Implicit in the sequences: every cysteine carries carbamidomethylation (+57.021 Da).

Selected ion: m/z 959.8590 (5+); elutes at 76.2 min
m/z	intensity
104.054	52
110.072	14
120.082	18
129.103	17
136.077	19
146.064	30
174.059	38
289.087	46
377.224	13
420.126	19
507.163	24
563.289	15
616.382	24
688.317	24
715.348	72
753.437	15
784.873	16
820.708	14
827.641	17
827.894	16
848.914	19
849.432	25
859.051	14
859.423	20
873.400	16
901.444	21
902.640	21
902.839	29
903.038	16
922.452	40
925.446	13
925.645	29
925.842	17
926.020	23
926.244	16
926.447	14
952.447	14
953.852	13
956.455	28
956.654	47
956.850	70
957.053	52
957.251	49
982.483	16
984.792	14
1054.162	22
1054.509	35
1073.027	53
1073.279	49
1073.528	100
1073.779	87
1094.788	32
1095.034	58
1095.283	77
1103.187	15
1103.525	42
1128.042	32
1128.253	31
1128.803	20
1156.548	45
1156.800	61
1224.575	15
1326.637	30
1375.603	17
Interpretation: [+42.0106]-MDMSPLRPQNYLFGCELKADKDYHFKVDNDENEHQLSLR, 90%
Modified residues: acetylation on the N-terminus; Molecular formula: C208H316N58O67S3; Monoisotopic mass: 4794.2265 Da; Share of listed intensity explained: 45%; Precursor neutral mass: 4794.259 Da
Matched peaks: y17³⁺ 715.348, p-NH3⁵⁺ iso2 956.850, p-NH3⁵⁺ iso3 957.053, M immonium 104.054, p-NH3⁵⁺ iso1 956.654, b2 289.087, b18-NH3²⁺ 1103.525, y15²⁺ 922.452, b1 174.059, b22²⁺ 1326.637, a1 146.064, p-NH3⁵⁺ 956.455, b4 507.163, b11²⁺ 688.317, y5 616.382, y26³⁺ 1054.162, y14²⁺ 848.914, b3 420.126, Y immonium 136.077, F immonium 120.082, b11 1375.603, y13²⁺ 784.873, y16-NH3²⁺ 982.483, b7 873.400, y27³⁺ 1103.187, y9²⁺ 563.289, y6 753.437, b8-H2O 952.447, H immonium 110.072, b24³⁺ 984.792, y6²⁺ 377.224

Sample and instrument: organism=Homo sapiens. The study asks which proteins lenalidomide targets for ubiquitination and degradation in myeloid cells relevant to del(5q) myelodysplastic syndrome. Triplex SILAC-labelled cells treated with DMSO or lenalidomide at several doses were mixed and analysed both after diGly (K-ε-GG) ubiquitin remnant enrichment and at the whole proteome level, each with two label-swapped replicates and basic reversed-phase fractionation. Sample conditions: extract: whole proteome; method: triplex SILAC (light/medium/heavy), basic reversed-phase fractionation, Q Exactive; silac mix: light DMSO, medium lenalidomide 1 uM, heavy lenalidomide 10 uM; fraction: 20. Fragmentation method: HCD.